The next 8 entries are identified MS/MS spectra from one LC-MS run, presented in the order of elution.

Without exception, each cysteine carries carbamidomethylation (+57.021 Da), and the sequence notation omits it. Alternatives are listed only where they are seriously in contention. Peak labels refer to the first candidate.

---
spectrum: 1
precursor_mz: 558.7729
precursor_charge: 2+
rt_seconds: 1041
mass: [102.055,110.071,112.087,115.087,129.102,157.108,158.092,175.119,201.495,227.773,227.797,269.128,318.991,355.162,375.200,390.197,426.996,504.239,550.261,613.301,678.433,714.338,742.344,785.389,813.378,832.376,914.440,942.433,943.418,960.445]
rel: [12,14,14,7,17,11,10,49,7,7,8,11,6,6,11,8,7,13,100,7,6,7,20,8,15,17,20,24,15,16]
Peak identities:
  102.055 immonium E
  112.087 immonium R-NH3
  157.108 y1-H2O+
  158.092 y1-NH3+
  175.119 y1+
  375.200 y3+
  504.239 y4+
  550.261 p-NH3++
  613.301 b5+
  742.344 b6+
  785.389 a7+
  813.378 b7+
  832.376 y7+
  942.433 b8+
  943.418 y8-NH3+
  960.445 y8+
Peptide: RQAQEEAER
Estimated probability: 0.99
From protein: Plectin (Plec, Q9QXS1)
Organism: Mus musculus
Residues the ladder does not order: A3-E5

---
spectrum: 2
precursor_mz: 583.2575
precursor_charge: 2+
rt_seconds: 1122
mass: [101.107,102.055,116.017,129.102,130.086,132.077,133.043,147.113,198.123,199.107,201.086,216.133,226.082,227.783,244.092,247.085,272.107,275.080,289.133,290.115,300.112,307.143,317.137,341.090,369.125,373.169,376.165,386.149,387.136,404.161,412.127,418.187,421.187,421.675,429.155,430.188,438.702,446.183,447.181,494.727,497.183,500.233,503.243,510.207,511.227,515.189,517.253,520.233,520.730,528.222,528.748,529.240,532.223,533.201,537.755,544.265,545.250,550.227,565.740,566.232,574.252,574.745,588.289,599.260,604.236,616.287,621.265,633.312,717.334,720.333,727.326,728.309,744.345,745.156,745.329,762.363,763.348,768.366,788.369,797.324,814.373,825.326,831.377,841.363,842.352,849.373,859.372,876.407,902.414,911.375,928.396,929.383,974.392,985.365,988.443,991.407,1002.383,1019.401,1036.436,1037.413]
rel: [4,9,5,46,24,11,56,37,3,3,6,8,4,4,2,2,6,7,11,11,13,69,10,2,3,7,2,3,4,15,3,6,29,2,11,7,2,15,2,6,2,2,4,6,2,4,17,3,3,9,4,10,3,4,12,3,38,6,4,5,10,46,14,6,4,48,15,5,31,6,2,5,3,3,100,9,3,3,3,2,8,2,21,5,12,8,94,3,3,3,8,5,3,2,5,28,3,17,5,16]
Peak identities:
  101.107 immonium K
  102.055 immonium E
  129.102 y1-H2O+
  130.086 y1-NH3+
  133.043 a1+
  147.113 y1+
  201.086 internal-AE
  226.082 internal-EN-H2O
  244.092 internal-EN
  247.085 internal-NC-CO
  275.080 internal-NC
  289.133 y2-H2O+
  290.115 y2-NH3+
  300.112 b2-NH3+
  307.143 y2+
  317.137 b2+
  373.169 b6++
  404.161 y3-NH3+
  418.187 a3+
  421.187 y3+
  421.675 b7-NH3++
  429.155 b3-NH3+
  430.188 b7++
  446.183 b3+
  494.727 y8-NH3++
  503.243 y8++
  510.207 b8++
  517.253 a4+
  528.222 b4-NH3+
  532.223 y4-H2O+
  533.201 y4-NH3+
  545.250 b4+
  550.227 y4+
  574.252 p-H2O++
  574.745 p-NH3++
  588.289 a5+
  599.260 b5-NH3+
  604.236 y5-NH3+
  616.287 b5+
  621.265 y5+
  717.334 a6+
  720.333 y6+
  727.326 b6-H2O+
  728.309 b6-NH3+
  745.329 b6+
  831.377 a7+
  841.363 b7-H2O+
  842.352 b7-NH3+
  849.373 y7+
  859.372 b7+
  988.443 y8-NH3+
  991.407 a8+
  1002.383 b8-NH3+
  1019.401 b8+
Peptide: CREVAENCK
Estimated probability: 0.99
From protein: Isocitrate dehydrogenase [NAD] subunit alpha, mitochondrial (Idh3a, Q9D6R2)
Organism: Mus musculus
Residues the ladder does not order: none

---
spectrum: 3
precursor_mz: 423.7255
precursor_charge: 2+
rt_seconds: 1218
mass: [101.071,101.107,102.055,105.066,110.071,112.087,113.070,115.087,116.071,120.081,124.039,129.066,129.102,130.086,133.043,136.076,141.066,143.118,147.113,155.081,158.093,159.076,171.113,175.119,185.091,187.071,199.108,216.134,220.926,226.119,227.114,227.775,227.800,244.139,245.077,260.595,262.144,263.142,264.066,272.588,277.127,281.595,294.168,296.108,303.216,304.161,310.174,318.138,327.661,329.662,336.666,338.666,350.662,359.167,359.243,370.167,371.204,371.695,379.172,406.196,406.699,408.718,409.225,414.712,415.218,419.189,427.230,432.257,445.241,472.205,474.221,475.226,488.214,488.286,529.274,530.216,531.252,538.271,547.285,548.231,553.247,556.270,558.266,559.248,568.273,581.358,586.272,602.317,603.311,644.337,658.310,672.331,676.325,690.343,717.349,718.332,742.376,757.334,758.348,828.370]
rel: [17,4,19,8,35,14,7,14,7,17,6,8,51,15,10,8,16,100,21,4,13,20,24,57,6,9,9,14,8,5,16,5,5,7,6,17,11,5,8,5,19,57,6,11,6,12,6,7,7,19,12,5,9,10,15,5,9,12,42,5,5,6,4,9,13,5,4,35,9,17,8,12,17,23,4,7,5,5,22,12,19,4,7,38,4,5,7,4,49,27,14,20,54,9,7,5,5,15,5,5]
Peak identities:
  102.055 immonium E
  112.087 immonium R-NH3
  158.093 y1-NH3+
  175.119 y1+
  227.114 b2-NH3+
  244.139 b2+
  327.661 b6-H2O++
  336.666 b6++
  359.243 y3+
  415.218 p-NH3++
  488.214 b4+
  531.252 a5+
  559.248 b5+
  603.311 y5+
  644.337 a6+
  672.331 b6+
  690.343 y6+
Peptide: RSEDALR
Estimated probability: 0.90
Residues the ladder does not order: E3-D4

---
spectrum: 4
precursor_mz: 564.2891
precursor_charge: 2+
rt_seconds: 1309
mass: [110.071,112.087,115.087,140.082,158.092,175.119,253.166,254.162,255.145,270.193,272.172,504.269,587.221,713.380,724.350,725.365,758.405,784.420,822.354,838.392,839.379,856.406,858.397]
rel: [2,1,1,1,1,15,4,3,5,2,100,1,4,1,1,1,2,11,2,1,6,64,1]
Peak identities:
  110.071 immonium H
  112.087 immonium R-NH3
  158.092 y1-NH3+
  175.119 y1+
  253.166 b2-NH3+
  254.162 y2-H2O+
  255.145 y2-NH3+
  270.193 b2+
  272.172 y2+
  504.269 b4-NH3+
  724.350 b6-NH3+
  838.392 b7-H2O+
  839.379 b7-NH3+
  856.406 b7+
Peptide: LRHNGYDPR
Estimated probability: 0.90
From protein: Creatine kinase S-type, mitochondrial (Ckmt2, Q6P8J7)
Organism: Mus musculus
Residues the ladder does not order: L1-R2, H3-D7

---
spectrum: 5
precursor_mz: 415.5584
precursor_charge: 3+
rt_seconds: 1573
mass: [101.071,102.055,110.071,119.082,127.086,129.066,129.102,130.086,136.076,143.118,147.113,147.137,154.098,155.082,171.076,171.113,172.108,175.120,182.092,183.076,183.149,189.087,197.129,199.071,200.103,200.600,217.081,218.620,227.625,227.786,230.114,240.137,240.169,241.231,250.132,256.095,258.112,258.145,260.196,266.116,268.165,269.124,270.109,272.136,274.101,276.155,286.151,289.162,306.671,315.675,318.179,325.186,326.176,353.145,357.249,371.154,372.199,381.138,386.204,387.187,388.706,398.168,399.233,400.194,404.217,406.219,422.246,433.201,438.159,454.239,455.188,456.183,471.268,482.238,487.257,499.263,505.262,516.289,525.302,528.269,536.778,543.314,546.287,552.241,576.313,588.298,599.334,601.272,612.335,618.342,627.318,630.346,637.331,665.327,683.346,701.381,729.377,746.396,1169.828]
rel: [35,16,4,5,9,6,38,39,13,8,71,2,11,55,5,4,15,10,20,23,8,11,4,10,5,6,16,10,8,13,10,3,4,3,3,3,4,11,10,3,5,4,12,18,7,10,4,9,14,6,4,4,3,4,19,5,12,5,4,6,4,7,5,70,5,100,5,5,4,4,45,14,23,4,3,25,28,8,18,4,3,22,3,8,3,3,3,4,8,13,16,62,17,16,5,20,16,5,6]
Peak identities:
  101.071 immonium Q
  102.055 immonium E
  129.102 y1-H2O+
  130.086 y1-NH3+
  147.113 y1+
  200.600 b3++
  250.132 b4++
  258.145 y2-H2O+
  272.136 b2+
  276.155 y2+
  372.199 a3+
  386.204 y3-H2O+
  387.187 y3-NH3+
  400.194 b3+
  404.217 y3+
  471.268 a4+
  482.238 b4-NH3+
  487.257 y4-H2O+
  499.263 b4+
  505.262 y4+
  618.342 y5+
  627.318 b5+
  729.377 y6-NH3+
  746.396 y6+
Peptide: RDQVQITQEK
Estimated probability: 0.99
From protein: Titin (Ttn, A2ASS6)
Organism: Mus musculus
Residues the ladder does not order: R1-D2

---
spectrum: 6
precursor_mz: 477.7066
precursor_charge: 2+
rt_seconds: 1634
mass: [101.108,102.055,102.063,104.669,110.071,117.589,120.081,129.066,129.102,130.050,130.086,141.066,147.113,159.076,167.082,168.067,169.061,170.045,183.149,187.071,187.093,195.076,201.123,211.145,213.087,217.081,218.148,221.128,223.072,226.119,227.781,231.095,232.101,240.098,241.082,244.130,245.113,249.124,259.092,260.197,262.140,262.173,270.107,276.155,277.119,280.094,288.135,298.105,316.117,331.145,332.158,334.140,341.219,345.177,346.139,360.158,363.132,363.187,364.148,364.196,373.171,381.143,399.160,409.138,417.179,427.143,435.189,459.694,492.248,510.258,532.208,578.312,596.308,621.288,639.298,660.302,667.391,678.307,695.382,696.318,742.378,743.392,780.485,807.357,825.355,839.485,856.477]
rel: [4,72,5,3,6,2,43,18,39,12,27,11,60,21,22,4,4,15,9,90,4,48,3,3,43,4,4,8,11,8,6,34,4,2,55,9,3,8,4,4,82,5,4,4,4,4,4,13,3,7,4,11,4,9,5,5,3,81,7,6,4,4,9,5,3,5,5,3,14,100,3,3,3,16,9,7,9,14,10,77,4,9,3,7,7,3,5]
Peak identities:
  101.108 immonium K
  102.055 a1+
  120.081 immonium F
  129.102 y1-H2O+
  130.086 y1-NH3+
  147.113 y1+
  159.076 internal-EG-CO
  169.061 internal-EG-H2O
  187.071 internal-EG
  217.081 internal-TD
  221.128 internal-FT-CO
  231.095 a2+
  241.082 b2-H2O+
  244.130 y2-H2O+
  245.113 y2-NH3+
  249.124 internal-FT
  259.092 b2+
  262.140 y2+
  277.119 internal-EF
  298.105 b3-H2O+
  316.117 b3+
  334.140 internal-GEF
  345.177 y3-H2O+
  346.139 internal-FTD-H2O
  363.187 y3+
  364.148 internal-FTD
  427.143 b4-H2O+
  435.189 internal-GEFT
  492.248 y4-H2O+
  510.258 y4+
  621.288 y5-H2O+
  639.298 y5+
  678.307 y6-H2O+
  696.318 y6+
  807.357 y7-H2O+
  825.355 y7+
Peptide: EEGEFTDK
Estimated probability: 0.99
From protein: Titin (Ttn, A2ASS6)
Organism: Mus musculus
Residues the ladder does not order: none

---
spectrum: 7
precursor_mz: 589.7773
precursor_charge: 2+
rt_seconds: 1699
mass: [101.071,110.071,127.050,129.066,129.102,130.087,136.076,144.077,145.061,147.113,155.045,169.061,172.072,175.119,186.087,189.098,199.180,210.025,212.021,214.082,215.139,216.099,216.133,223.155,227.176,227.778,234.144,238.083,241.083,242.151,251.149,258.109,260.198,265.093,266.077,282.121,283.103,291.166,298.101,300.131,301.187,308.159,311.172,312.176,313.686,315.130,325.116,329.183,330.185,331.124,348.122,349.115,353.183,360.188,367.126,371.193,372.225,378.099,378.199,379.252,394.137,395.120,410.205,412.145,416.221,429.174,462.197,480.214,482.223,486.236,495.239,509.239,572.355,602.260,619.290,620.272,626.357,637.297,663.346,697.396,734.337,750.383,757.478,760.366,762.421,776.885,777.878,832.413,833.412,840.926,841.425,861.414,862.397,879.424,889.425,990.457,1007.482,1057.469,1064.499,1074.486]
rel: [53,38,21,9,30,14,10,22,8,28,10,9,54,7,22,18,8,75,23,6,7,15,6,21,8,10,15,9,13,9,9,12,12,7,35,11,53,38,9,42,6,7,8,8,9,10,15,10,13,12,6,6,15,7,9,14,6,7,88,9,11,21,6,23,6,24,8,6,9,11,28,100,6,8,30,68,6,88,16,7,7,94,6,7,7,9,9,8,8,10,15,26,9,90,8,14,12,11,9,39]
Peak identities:
  101.071 immonium Q
  127.050 internal-SG-H2O
  129.102 y1-H2O+
  130.087 y1-NH3+
  144.077 a2+
  145.061 internal-SG
  147.113 y1+
  155.045 b2-NH3+
  172.072 b2+
  186.087 internal-GQ
  216.133 y2-H2O+
  234.144 y2+
  242.151 internal-IQ
  258.109 internal-QE
  282.121 b3-H2O+
  283.103 b3-NH3+
  291.166 y3+
  300.131 b3+
  315.130 internal-GQE
  353.183 internal-QEI-H2O
  360.188 y4-H2O+
  371.193 internal-QEI
  378.199 y4+
  412.145 b4-NH3+
  429.174 b4+
  495.239 y9-H2O++
  509.239 y5+
  619.290 y6-H2O+
  620.272 y6-NH3+
  637.297 y6+
  750.383 y7+
  861.414 y8-H2O+
  862.397 y8-NH3+
  879.424 y8+
  990.457 y9-NH3+
  1007.482 y9+
  1064.499 y10+
Peptide: NGQEIQMSGSK
Estimated probability: 0.99
From protein: Myosin-binding protein C, cardiac-type (Mybpc3, O70468)
Organism: Mus musculus
Residues the ladder does not order: none

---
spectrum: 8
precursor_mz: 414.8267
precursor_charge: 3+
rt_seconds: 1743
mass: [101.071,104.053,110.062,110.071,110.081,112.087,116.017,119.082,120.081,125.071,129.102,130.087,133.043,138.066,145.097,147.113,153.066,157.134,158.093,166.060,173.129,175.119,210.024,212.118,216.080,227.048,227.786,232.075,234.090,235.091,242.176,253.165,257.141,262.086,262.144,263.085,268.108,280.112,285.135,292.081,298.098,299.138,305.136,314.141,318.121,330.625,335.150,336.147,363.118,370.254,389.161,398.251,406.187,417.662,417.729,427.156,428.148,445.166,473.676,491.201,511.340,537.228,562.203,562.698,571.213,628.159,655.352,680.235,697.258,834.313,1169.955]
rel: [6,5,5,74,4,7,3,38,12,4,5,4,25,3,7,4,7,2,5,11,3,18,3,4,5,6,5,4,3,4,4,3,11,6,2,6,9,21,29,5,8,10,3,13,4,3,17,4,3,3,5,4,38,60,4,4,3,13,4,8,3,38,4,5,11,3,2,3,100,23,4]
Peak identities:
  104.053 immonium M
  110.071 immonium H
  112.087 immonium R-NH3
  120.081 immonium F
  133.043 immonium C(cam)
  158.093 y1-NH3+
  175.119 y1+
  232.075 internal-AC
  234.090 a2+
  257.141 internal-FH-CO
  262.086 b2+
  285.135 internal-FH
  292.081 internal-CM
  298.098 internal-HC
  318.121 y2-NH3+
  335.150 y2+
  363.118 internal-CMA
  389.161 y3-NH3+
  406.187 y3+
  417.662 y6++
  445.166 internal-CFH
  491.201 y7++
  537.228 y4+
  562.698 y8-NH3++
  571.213 y8++
  680.235 y5-NH3+
  697.258 y5+
  834.313 y6+
Peptide: TCFHCMACR
Estimated probability: 0.99
From protein: Cysteine and glycine-rich protein 3 (Csrp3, P50462)
Organism: Mus musculus
Residues the ladder does not order: none

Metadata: Organism: Mus musculus. Study of the PWK/PhJ mouse as a model of diet-induced steatohepatitis with cardiac dysfunction. Male and female mice housed at thermoneutral or room temperature were fed chow or Western diet, and liver and heart tissues were profiled by label-free proteomics. Tissue powder lysed in guanidine hydrochloride, reduced, alkylated, trypsin digested, SPE desalted; nanoLC on 50 cm C18 column, Orbitrap Exploris 480, BoxCar DDA acquisition for individual samples; high-pH fractionated pooled library acquired by DDA. Experimental condition: strain: PWK/PhJ; material: heart. The enzyme used for digestion was trypsin. Instrument and fragmentation method: Orbitrap Exploris 480, HCD.